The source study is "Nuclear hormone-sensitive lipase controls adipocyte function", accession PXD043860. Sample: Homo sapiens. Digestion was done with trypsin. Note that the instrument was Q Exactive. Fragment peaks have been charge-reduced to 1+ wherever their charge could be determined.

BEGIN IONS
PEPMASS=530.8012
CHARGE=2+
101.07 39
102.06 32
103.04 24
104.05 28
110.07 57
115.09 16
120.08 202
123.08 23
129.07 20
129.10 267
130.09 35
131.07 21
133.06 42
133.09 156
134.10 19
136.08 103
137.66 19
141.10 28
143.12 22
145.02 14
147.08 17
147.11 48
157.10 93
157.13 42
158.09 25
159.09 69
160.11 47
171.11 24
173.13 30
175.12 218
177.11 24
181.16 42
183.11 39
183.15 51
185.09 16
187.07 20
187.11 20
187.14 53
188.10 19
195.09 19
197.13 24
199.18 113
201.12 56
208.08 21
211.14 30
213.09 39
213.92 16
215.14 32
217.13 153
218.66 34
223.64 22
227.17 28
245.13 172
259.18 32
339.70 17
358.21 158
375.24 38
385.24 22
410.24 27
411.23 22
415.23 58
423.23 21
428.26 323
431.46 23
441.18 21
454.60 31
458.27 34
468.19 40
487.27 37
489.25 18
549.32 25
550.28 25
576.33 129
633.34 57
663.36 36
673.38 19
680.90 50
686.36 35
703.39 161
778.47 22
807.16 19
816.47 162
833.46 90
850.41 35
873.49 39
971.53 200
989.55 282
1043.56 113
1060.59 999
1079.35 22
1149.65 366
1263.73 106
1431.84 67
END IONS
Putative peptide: MLLGQKSQR (confidence 90%)
Chemical formula: C44H81N15O13S
Matched intensity: 32%
Cleavages seen: 4 of 8
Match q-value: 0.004
Protein match: Melanoma-associated antigen 8 (MAGEA8, P43361)
Neutral mass: 1059.588 Da
Order not shown by the fragments: M1-L2, Q5-Q8
Matched peaks: 1060.59 precursor, 175.12 y1, 245.13 b2, 816.47 y7, 703.39 y6, 358.21 b3, 217.13 a2, 415.23 b4, 101.07 imm(Q), 686.36 y6-NH3, 104.05 imm(M), 158.09 y1-NH3